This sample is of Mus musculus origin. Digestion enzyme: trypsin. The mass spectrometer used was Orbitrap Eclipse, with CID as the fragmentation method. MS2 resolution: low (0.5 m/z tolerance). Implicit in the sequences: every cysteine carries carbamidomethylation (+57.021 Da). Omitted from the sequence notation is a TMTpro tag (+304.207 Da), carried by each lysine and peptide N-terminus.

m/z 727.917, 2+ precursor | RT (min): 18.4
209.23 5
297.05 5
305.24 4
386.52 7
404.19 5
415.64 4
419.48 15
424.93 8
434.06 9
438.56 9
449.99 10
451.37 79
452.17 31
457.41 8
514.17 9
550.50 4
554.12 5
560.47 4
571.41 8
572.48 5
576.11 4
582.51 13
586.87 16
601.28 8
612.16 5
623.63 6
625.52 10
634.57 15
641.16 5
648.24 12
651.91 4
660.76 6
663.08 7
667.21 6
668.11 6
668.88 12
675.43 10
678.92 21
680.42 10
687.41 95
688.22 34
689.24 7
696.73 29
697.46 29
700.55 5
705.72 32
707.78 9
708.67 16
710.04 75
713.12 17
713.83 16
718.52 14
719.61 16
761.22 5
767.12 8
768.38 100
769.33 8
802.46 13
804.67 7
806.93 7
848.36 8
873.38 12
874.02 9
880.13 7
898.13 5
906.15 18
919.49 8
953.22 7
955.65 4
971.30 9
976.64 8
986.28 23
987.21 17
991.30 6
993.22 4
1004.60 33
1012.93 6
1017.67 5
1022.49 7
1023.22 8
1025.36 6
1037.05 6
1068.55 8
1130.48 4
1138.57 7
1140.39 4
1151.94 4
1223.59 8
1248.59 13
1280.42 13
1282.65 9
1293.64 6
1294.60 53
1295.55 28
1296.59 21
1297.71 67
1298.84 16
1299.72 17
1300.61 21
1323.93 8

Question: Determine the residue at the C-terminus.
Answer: Lysine [K].

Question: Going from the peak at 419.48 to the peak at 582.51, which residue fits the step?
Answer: A difference of 163.03 is observed; it matches tyrosine (Y), residue mass 163.06.

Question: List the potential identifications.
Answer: NYADHVK, probability 98%

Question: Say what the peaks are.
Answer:
* 768.38 = b4+
* 687.41 = y3+
* 451.37 = y1+
* 688.22 = y3+ M+1
* 1004.60 = b6+
* 452.17 = y1+ M+1
* 419.48 = b1+
* 802.46 = y4+
* 582.51 = b2+
* 873.38 = y5+
* 625.52 = a3+
* 769.33 = b4+ M+1
* 550.50 = y2+

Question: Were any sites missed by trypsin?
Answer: It has none.

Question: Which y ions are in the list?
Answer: y1, y2, y3, y4 and y5.

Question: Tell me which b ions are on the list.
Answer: b1, b2, b4 and b6.

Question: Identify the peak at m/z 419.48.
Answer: The ion b1+ gives the peak at m/z 419.48; it corresponds to the first residue (N), charge 1+.